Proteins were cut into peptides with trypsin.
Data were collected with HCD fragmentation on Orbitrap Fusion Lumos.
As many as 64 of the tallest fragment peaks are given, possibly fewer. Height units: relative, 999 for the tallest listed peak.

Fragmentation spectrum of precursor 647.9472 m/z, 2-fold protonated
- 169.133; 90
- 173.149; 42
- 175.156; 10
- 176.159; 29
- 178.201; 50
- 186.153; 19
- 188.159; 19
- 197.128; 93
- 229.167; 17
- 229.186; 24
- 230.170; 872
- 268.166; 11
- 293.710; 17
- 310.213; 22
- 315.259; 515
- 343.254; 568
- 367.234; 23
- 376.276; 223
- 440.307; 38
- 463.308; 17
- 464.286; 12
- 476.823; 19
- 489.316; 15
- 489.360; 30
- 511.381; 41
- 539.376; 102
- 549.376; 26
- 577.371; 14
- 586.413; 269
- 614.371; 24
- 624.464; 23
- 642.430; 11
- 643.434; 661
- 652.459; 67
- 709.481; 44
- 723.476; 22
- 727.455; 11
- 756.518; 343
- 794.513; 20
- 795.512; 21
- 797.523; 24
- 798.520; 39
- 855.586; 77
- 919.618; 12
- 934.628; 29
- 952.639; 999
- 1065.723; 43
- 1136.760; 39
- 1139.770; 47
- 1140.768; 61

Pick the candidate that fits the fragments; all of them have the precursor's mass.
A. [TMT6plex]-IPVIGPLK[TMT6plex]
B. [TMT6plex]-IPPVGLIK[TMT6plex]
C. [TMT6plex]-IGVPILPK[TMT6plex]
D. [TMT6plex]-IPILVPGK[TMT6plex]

A, peptide [TMT6plex]-IPVIGPLK[TMT6plex]. Matched b and y ion counts: 14 for A, 8 for B, 7 for C and 7 for D.

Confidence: confident
Ions assigned: 376.276: y1; 489.360: y2; 586.413: y3; 643.434: y4; 756.518: y5; 855.586: y6; 952.639: y7; 476.823: y7^2; 343.254: b1; 440.307: b2; 539.376: b3; 652.459: b4; 709.481: b5; 919.618: b7; 315.259: a1; 511.381: a3; 624.464: a4; 169.133: internal-PV-CO; 197.128: internal-PV; 268.166: internal-IGP; 310.213: internal-PVI; 367.234: internal-PVIG; 464.286: internal-PVIGP; 577.371: internal-PVIGPL; 230.170: whole tag